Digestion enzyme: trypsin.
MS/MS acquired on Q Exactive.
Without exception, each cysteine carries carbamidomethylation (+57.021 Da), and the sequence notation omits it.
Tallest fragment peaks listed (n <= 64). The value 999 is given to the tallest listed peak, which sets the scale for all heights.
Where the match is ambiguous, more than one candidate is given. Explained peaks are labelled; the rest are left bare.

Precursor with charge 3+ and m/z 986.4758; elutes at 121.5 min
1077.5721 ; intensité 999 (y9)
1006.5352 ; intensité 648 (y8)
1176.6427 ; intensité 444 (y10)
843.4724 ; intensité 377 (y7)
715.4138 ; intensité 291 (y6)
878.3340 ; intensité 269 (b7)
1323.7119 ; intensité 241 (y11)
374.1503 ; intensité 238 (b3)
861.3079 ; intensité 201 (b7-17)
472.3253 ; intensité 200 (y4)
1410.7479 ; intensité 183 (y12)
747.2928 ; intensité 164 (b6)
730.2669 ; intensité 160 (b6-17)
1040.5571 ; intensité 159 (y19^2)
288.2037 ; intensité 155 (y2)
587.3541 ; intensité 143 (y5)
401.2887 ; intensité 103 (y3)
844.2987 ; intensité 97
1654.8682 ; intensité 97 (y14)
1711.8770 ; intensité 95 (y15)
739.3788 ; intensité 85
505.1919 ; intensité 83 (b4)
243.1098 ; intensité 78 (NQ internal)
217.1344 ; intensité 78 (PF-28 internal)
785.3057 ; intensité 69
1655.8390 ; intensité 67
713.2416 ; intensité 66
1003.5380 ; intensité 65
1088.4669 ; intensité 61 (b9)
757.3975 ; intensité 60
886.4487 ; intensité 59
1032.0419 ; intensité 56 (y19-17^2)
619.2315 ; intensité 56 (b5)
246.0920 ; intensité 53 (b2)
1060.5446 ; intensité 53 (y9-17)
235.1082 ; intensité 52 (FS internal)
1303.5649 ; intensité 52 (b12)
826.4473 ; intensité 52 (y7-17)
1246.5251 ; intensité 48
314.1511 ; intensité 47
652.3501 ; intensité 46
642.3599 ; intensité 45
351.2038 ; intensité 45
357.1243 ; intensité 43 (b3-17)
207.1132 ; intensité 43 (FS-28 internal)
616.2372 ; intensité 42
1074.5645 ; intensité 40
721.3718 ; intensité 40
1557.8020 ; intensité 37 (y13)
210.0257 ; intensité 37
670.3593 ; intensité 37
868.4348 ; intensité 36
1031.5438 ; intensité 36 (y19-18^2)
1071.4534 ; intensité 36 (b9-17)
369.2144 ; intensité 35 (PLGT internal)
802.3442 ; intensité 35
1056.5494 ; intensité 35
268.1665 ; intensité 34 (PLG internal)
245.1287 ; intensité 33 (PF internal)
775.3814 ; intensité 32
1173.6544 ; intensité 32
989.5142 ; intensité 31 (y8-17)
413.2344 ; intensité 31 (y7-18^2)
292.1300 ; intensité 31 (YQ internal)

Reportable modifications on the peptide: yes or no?
No, none to report.

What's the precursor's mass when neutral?
2956.406 Da, from (m/z − 1.00728) × 3.

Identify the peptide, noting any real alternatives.
MNQMNQMPLGTGPFSFVAYQQDAIIR
Estimated confidence: very strong